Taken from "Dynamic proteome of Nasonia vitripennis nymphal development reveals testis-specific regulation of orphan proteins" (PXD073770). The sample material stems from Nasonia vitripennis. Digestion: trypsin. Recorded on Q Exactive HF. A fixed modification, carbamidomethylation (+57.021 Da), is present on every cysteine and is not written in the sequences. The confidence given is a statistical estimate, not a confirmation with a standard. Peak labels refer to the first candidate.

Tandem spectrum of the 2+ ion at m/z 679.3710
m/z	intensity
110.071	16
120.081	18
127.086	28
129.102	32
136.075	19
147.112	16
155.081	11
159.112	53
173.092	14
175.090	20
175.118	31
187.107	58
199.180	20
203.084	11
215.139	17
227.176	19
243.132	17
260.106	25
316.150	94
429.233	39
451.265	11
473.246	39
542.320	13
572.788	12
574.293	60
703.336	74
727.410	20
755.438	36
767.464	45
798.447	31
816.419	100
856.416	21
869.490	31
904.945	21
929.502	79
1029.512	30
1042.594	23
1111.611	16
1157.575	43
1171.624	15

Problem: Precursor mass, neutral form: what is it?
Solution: The value is 1356.727 Da, the product of (m/z − 1.00728) and 2.

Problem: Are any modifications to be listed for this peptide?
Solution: No reportable modification.

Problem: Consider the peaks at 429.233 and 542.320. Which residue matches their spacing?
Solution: Gap of 113.087 observed, consistent with residue mass 113.084 for leucine or isoleucine (L/I).

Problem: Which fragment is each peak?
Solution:
* 159.11 = a2
* 175.12 = y1
* 187.11 = b2
* 199.18 = IL-CO internal
* 215.14 = EI-CO internal
* 227.18 = IL internal
* 243.13 = EI internal
* 316.15 = b3
* 429.23 = b4
* 473.25 = y4
* 542.32 = b5
* 574.29 = y5
* 703.34 = y6
* 816.42 = y7
* 929.50 = y8
* 1042.59 = y9
* 1171.62 = y10

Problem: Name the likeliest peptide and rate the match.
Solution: SVEILLETPNSR (0.99)

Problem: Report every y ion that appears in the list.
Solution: y1, y4, y5, y6, y7, y8, y9 and y10.

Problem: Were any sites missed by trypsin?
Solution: There are none.

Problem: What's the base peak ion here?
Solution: The signal at m/z 816.419 is annotated y7: the last 7 residues (LETPNSR), charge 1+.